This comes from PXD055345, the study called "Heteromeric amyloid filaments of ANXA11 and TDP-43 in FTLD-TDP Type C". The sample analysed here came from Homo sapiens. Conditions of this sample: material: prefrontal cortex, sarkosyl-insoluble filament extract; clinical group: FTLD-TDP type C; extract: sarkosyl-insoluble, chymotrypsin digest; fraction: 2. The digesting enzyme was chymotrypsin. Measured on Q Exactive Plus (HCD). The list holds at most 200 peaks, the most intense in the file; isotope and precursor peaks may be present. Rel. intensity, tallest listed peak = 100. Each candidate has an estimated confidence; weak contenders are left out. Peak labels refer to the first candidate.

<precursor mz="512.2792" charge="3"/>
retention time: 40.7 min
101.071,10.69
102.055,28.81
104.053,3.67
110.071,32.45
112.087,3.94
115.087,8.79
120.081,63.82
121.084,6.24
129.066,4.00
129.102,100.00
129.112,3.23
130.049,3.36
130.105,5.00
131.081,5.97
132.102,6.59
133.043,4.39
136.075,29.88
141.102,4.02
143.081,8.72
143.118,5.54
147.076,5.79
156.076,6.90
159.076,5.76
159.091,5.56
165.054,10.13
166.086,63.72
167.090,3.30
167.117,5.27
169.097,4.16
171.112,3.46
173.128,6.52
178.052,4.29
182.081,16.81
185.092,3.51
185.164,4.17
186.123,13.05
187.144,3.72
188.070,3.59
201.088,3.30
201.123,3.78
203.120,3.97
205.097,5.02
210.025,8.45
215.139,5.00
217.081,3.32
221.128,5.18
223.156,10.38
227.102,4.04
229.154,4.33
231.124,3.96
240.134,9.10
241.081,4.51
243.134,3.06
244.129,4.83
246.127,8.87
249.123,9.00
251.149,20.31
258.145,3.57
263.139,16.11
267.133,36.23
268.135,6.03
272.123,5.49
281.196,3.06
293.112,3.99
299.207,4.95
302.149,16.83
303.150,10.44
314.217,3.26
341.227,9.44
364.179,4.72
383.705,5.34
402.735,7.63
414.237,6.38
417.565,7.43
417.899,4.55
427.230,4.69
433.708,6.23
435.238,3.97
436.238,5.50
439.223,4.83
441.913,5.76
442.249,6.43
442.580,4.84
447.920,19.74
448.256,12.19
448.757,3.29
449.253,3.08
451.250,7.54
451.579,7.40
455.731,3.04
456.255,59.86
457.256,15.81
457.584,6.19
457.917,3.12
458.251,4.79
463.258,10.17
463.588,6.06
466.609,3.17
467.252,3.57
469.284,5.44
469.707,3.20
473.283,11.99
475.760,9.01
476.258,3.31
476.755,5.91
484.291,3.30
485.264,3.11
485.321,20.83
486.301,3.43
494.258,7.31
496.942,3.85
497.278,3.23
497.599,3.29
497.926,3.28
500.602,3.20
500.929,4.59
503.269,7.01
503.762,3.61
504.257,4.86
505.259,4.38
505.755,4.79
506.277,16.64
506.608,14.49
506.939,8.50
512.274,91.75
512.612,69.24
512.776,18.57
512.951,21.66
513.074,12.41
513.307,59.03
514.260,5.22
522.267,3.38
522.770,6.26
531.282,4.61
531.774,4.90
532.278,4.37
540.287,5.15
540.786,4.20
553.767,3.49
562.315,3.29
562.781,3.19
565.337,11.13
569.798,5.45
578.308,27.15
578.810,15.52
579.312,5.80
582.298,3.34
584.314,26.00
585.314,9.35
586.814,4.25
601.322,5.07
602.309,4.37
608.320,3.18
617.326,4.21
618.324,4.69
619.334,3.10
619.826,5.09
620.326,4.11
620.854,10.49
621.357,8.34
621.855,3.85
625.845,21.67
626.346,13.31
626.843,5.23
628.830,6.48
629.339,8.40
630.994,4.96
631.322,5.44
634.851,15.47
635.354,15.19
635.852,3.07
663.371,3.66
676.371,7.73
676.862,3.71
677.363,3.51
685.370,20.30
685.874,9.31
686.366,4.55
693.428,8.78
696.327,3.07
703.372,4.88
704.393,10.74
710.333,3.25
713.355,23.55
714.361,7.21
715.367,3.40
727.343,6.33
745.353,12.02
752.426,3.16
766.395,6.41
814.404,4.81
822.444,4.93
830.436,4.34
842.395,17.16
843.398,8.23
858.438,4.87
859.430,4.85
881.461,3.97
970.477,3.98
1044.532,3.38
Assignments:
ion	m/z
y1 +F	166.086
y2 +T	267.133
y5 +GKI	565.337
y6 +K	693.428
y9++ +QEE	540.287
b3 +RAI	341.227
b4 +D	456.255
b5 +Q	584.314
b6 +E	713.355
b7 +E	842.395
b9++ +KG	514.260
b10++ +K	578.308
b11++ +I	634.851
b12++ +T	685.370
y2-H2O	249.123
y7-H2O++	402.735
y8-H2O++	467.252
y9-H2O++	531.282
y9-NH3++	531.774
b6-NH3	696.327
b10-NH3++	569.798
b11-H2O++	625.845
b12-H2O++	676.371
b12-NH3++	676.862
a1	129.112
a7	814.404
precursor-H2O+++	506.277
precursor+++	512.274
int. GKI	299.207
int. KGK	314.217
imm Q	101.071
imm E	102.055
imm R-NH3	112.087
imm F	120.081
imm F iso1	121.084
y1 iso1	167.090
y2 iso1	268.135
b4 iso1	457.256
precursor-H2O+++ iso1	506.608
precursor-H2O+++ iso2	506.939
precursor+++ iso1	512.612
precursor+++ iso2	512.951
y9-NH3++ iso1	532.278
y9++ iso1	540.786
b10++ iso1	578.810
b10++ iso2	579.312
b5 iso1	585.314
b11-H2O++ iso1	626.346
b11-H2O++ iso2	626.843
b11++ iso1	635.354
b11++ iso2	635.852
b12-NH3++ iso1	677.363
b12++ iso1	685.874
b6 iso1	714.361
b6 iso2	715.367
b7 iso1	843.398
Sequence: RAIDQEEKGKITF
Est. probability: 99%
Not ruled out: n/a
PTMs: none
Calculated monoisotopic mass: 1533.8151 Da
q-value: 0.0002
Taxon: Homo sapiens
Observed mass: 1533.816 Da